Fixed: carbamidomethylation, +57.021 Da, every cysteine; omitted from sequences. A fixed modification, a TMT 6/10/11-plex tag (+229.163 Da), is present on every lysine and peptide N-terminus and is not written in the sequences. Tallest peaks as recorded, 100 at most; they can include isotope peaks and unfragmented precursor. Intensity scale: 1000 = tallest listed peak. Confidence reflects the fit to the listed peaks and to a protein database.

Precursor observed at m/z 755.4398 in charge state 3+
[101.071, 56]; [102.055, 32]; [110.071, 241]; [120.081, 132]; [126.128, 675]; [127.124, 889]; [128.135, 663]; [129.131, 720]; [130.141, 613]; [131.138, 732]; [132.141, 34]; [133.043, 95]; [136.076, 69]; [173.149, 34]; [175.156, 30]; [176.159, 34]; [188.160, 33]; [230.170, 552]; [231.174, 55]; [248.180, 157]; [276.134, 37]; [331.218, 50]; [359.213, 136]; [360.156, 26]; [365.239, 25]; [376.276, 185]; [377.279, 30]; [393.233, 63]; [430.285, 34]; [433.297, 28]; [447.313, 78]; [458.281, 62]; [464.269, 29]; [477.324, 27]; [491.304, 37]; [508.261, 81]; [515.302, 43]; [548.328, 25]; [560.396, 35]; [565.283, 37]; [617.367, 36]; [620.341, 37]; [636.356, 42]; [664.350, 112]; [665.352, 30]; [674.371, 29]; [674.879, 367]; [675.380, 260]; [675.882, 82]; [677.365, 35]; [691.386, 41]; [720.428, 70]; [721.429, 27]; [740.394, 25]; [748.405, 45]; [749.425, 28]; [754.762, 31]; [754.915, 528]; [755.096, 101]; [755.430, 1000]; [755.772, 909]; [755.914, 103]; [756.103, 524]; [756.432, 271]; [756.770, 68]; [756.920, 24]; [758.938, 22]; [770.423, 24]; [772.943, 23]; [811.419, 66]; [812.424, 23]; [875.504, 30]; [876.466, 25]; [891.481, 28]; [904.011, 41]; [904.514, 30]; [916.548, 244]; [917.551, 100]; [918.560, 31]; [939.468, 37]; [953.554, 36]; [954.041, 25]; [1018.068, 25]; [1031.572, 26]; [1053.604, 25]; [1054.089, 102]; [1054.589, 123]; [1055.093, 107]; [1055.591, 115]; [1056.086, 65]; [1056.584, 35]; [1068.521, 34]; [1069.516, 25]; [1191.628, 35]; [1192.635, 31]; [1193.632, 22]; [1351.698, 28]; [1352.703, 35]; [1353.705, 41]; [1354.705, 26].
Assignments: 376.276: y(1) +K | 447.313: y(2) +A | 560.396: y(3) +L | 720.428: y(4) +C | 916.548: y(6) +PV | 1031.572: y(7) +D | 875.504: y(11)^2+ | 904.011: y(12)^2+ +G | 953.554: y(13)^2+ +V | 359.213: b(1) +E | 458.281: b(2) +V | 515.302: b(3) +G | 876.466: b(6) +PTY | 617.367: b(7)^2+ +K | 674.879: b(8)^2+ +D | 772.943: b(10)^2+ +PV | 331.218: a(1) | 430.285: a(2) | 749.425: parent-H2O^3+ | 755.430: parent^3+ | 636.356: int YKD | 102.055: immonium E | 133.043: immonium C(cam) | 136.076: immonium Y | 230.170: cleaved tag | 126.128: reporter | 127.124: reporter | 128.135: reporter | 129.131: reporter | 130.141: reporter | 131.138: reporter | 132.141: reporter M+1 | 231.174: cleaved tag M+1 | 377.279: y(1) M+1 | 675.380: b(8)^2+ M+1 | 675.882: b(8)^2+ M+2 | 721.429: y(4) M+1 | 904.514: y(12)^2+ M+1 | 917.551: y(6) M+1 | 918.560: y(6) M+2
Sequences that fit:
1. EVGPTYKDPVCLAK (confident)
Modifications: only the fixed ones
Mass error: +5.3 ppm
Explained intensity: 62%
Bonds covered: 10 of 13
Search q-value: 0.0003
Protein match: ferroxidase (CP, A0A3Q1NJB1)
Protein positions: 519-532
Protein's organism: Bos taurus
Order not fixed by the main ion series: P4-Y6, P9-V10

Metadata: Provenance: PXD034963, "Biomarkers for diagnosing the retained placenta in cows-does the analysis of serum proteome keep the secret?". The sample is from Bos taurus. Experimental condition: material: serum; time: 12-24 h after calving; mixed groups: retained placenta and physiologic puerperium samples plus pooled internal standard. The digest was prepared with trypsin. Acquired on Q Exactive.